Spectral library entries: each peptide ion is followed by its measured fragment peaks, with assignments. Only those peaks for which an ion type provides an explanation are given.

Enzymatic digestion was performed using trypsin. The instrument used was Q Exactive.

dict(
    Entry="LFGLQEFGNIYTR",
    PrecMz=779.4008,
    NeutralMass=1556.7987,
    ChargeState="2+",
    mz=[120.079, 175.118, 233.162, 259.137, 261.154, 299.167, 318.180, 552.310, 649.322, 723.365, 870.433, 999.481, 1109.524, 1127.521, 1297.653],
    intensity=[4299, 3154, 6367, 1291, 1826, 2768, 4077, 1255, 1236, 3008, 9999, 7065, 1587, 1974, 1992],
    ion=["Imm-F", "y1", "a2", "y2-NH3", "b2", "internal-GLQ", "b3", "y4", "y11^2+", "y6", "y7", "y8", "y9-H2O", "y9", "y11"]
)
Est. probability: 0.99